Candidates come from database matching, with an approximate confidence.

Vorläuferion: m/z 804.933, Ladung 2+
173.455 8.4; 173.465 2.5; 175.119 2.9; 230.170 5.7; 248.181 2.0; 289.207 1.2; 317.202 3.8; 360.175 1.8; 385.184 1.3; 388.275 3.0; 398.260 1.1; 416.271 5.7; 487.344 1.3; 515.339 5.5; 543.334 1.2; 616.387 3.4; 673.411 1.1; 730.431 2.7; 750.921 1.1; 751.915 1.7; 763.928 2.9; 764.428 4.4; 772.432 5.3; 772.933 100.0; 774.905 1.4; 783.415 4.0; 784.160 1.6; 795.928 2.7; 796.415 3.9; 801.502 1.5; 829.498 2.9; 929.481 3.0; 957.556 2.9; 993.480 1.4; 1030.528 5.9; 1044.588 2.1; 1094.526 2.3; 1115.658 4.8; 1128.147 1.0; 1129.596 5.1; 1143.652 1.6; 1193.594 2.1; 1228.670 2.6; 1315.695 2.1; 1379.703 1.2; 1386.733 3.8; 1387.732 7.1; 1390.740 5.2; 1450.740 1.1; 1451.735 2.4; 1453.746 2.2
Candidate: [TMT6plex]-SVVTGGVQSVM[Oxidation]GSR
P(correct): 99%
Mods: a TMT 6/10/11-plex tag on the N-terminus and oxidation on M11; Calculated monoisotopic mass: 1607.8504 Da; Backbone bonds with an ion: 11 of 13; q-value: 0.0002; From protein: Perilipin-3 (PLIN3, O60664); Residues: 167-180; Measured neutral mass: 1607.851 Da
Matched peaks:
y1	175.12
tag ion	230.17
a1	289.21
b1	317.20
a2	388.28
b2-H2O	398.26
b2	416.27
a3	487.34
b3	515.34
b4	616.39
b5	673.41
b6	730.43
parent-CH4SO++	772.93
parent-H2O++	795.93
parent-NH3++	796.42
a7	801.50
b7	829.50
y10-CH4SO	929.48
b8	957.56
y10	993.48
y11-CH4SO	1030.53
b9	1044.59
y11	1094.53
a10	1115.66
y12-CH4SO	1129.60
b10	1143.65
y12	1193.59
y13-CH4SO	1228.67

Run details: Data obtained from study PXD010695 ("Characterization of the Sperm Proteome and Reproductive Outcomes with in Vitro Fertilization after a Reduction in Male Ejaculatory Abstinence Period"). The analysed material came from Homo sapiens. Sample details: material: sperm from semen; clinical group: normal. Enzyme used for proteolysis: trypsin. Measured on Orbitrap Fusion (HCD).